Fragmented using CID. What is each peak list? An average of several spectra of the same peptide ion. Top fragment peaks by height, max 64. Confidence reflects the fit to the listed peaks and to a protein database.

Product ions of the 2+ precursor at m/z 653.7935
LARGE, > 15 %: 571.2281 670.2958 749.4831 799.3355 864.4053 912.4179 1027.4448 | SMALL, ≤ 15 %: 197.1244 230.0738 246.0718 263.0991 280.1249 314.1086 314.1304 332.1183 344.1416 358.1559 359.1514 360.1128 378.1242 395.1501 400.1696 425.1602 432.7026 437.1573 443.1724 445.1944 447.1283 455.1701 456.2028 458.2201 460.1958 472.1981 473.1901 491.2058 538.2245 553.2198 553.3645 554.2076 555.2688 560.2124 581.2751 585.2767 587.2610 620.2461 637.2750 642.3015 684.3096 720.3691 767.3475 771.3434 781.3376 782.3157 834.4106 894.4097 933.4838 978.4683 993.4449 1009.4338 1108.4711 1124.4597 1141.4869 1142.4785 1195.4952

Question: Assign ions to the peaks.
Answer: int(DN) 230.0738; y2-NH3 263.0991; y2 280.1249; b3 314.1304; int(EID) 358.1559; int(TEQ) 359.1514; y3-NH3 378.1242; y3 395.1501; b4-H2O 425.1602; b4 443.1724; int(PTEQ) 456.2028; int(TEQV) 458.2201; int(EIDN) 472.1981; y4-NH3 491.2058; b5-H2O 553.2198; b5-NH3 554.2076; int(PTEQV) 555.2688; b5 571.2281; y5-NH3 620.2461; y5 637.2750; a6 642.3015; b6 670.2958; int(PTEQVE) 684.3096; a7 771.3434; b7-NH3 782.3157; b7 799.3355; y7 864.4053; b8-H2O 894.4097; b8 912.4179; y8 993.4449; b9-H2O 1009.4338; b9 1027.4448; b10-NH3 1124.4597; b10 1141.4869

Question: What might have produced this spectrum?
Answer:
1) DPTEQVEIDNF: confident, 99%

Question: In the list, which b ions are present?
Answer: b3, b4, b5, b6, b7, b8, b9 and b10.

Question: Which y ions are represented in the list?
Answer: y2, y3, y5, y7 and y8.